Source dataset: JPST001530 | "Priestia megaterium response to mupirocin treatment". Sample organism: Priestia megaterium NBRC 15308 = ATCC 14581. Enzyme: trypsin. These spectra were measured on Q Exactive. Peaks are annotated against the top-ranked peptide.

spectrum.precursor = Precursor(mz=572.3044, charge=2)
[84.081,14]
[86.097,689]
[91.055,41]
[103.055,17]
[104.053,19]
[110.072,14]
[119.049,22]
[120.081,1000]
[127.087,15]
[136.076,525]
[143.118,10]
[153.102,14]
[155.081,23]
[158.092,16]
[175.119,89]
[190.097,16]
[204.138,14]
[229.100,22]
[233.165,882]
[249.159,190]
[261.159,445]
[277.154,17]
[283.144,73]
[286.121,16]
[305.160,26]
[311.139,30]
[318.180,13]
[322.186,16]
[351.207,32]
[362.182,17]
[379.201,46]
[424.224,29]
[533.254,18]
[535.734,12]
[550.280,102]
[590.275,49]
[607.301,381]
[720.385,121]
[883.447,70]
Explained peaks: 175.119 y1+ +R, 322.186 y2+ +F, 550.280 y4+ +PM, 607.301 y5+ +G, 720.385 y6+ +I, 883.447 y7+ +Y, 261.159 b2+ +LF, 424.224 b3+ +Y, 158.092 y1-NH3+, 305.160 y2-NH3+, 533.254 y4-NH3+, 590.275 y5-NH3+, 233.165 a2+, 127.087 GP-CO internal, 155.081 GP internal, 229.100 PM internal, 249.159 YI-CO internal, 277.154 YI internal, 283.144 FY-CO internal, 286.121 GPM internal, 311.139 FY internal, 86.097 Imm-L/I, 104.053 Imm-M, 120.081 Imm-F, 136.076 Imm-Y
Best hit: LFYIGPMFR
Confidence in the match: 99%
PTMs: none
Chemical formula: C57H82N12O11S
Monoisotopic mass: 1142.5947 Da
Precursor error: -0.4 ppm
Intensity explained: 95%
Backbone bonds with an ion: 6 of 8
Protein match: Histidine--tRNA ligase (hisS, A0A0B6AK36)
Location: 105-113
Species: Priestia megaterium
Precursor neutral mass: 1142.594 Da